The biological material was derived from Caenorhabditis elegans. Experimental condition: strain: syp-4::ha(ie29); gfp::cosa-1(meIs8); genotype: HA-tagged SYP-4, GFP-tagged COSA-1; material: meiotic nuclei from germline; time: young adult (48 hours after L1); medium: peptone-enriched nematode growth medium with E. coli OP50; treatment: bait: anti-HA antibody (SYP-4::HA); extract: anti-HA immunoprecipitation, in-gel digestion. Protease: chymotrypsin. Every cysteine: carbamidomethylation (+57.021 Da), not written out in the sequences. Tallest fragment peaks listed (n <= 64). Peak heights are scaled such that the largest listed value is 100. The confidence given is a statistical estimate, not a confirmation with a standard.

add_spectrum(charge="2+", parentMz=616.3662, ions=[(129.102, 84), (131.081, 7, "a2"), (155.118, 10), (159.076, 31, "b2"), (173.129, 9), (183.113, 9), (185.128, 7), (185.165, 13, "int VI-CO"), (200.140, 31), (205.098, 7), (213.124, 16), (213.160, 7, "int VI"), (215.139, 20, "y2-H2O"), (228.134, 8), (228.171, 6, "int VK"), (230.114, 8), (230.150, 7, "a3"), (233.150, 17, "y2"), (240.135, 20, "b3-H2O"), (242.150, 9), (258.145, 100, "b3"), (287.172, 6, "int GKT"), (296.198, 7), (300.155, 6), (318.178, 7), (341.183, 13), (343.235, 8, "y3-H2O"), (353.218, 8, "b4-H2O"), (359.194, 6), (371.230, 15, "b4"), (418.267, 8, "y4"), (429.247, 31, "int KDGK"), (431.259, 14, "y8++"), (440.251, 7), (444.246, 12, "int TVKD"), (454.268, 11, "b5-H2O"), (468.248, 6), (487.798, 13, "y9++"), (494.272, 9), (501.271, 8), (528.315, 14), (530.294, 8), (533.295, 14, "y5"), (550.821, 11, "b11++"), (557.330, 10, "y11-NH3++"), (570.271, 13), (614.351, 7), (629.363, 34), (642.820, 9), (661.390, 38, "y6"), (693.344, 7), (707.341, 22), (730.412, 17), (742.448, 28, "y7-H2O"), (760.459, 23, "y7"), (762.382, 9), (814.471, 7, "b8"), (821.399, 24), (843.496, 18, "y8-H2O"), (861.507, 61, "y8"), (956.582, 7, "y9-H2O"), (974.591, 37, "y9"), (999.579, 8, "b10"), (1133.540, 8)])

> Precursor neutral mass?
The neutral mass is 1230.718 Da, from (m/z − 1.00728) × 2.

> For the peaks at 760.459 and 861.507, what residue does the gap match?
Observed difference: 101.048. Matching residue: threonine (T). Residue mass: 101.048.

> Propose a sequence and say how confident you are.
TGVITVKDGKTL (near certain, 99%)

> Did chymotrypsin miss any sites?
None were missed.

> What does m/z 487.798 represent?
Ion y9++ is the peak at m/z 487.798: the last 9 residues (ITVKDGKTL), charge 2+.

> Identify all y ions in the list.
y2, y4, y5, y6, y7, y8 and y9.

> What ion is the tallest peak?
Assignment for m/z 258.145: b3, i.e. the first 3 residues (TGV), charge 1+.